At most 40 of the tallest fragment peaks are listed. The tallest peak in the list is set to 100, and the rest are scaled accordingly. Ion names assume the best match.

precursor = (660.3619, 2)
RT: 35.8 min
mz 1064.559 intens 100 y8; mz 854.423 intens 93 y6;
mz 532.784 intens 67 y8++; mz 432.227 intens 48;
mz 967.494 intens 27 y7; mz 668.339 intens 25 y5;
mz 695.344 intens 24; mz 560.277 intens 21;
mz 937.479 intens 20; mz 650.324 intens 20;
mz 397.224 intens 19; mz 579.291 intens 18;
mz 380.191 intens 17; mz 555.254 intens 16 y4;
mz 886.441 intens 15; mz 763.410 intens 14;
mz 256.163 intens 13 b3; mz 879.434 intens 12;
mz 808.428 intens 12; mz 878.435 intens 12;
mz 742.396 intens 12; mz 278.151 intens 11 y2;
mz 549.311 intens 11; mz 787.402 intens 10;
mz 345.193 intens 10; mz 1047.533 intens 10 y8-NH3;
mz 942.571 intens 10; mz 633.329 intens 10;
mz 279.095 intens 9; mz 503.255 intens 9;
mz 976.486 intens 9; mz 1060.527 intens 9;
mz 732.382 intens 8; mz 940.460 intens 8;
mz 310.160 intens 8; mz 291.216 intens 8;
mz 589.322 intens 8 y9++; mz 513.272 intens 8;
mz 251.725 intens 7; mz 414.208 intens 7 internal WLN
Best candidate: AALPIWLNYMK - near certain, 99%
PTMs: none
Elemental formula: C64H98N14O14S
Calculated mass: 1318.7108 Da
Error: -1.1 ppm
Intensity explained: 49%
Bond coverage: 7 of 10
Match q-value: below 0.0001
Precursor neutral mass: 1318.709 Da
Stretches of unproven order: N8-Y9, M10-K11
Looks chimeric with: IHEPFALEYDLAFPGMK [z=3] - b3 380.19, y4 432.23, y5 579.29, y6 650.32, b6 695.34, y7 763.41, b7 808.43, y8 878.44

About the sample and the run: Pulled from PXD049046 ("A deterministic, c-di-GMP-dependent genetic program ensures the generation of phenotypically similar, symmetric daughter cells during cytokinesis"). Sampled organism(s): Myxococcus xanthus. The sample: material: cells; treatment: biotin 100 µM and cephalexin 35 µg/ml; time: 4 h; medium: 1% CTT liquid medium; extract: streptavidin enrichment of biotinylated proteins, on-bead tryptic digest. Proteins were cut into peptides with trypsin. Peptides were fragmented with HCD and the spectra were recorded on Orbitrap Exploris 480.